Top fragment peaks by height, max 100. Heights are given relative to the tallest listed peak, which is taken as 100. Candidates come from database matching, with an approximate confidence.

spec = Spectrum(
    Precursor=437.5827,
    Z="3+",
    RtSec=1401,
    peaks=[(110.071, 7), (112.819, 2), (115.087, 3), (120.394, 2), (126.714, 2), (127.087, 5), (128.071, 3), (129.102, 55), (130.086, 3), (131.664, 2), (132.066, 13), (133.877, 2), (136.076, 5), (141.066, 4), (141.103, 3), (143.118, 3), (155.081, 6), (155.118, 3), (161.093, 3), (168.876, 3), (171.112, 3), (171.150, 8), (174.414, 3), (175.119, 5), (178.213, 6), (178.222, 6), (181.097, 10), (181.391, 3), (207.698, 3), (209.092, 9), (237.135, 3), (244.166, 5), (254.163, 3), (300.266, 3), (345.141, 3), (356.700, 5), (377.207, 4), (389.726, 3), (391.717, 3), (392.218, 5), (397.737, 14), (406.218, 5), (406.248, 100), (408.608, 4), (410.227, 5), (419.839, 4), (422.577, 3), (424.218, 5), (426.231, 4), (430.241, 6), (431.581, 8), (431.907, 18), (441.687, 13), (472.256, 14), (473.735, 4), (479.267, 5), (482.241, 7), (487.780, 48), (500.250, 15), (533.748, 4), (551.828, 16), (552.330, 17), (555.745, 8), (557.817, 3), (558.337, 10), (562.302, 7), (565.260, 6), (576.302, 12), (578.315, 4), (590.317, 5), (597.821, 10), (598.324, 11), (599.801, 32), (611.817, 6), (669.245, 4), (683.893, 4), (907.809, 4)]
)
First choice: (-17.03)-QPKYPRKSAPR, probability 99%
Modifications: cyclisation to pyroglutamate on the N-terminus; Calculated monoisotopic mass: 1309.7255 Da; Precursor error: +0.6 ppm; Share of listed intensity explained: 47%; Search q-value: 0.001; Protein match: Large ribosomal subunit protein uL23 (RPL23A, P62750); Location: 57-67; Organism: Homo sapiens
Peaks accounted for:
136.076  imm. Y
175.119  y1
181.097  a2
209.092  b2
254.163  y2-H2O
377.207  b6 2+
397.737  y7-NH3 2+
406.248  y7 2+
430.241  y4
431.581  prec-H2O 3+
431.907  prec-NH3 3+
472.256  a4
479.267  y8-NH3 2+
482.241  b4-H2O
487.780  y8 2+
500.250  b4
551.828  y9 2+
552.330  y9 2+ isotope
558.337  y5

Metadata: The sample analysed here came from Homo sapiens. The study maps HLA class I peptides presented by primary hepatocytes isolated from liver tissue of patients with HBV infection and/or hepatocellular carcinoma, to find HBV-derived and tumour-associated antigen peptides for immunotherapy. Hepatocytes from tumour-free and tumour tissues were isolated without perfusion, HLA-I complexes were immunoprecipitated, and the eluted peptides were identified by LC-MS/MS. Measurement was carried out with no protease digestion. Run on Orbitrap Fusion Lumos, fragmented with HCD.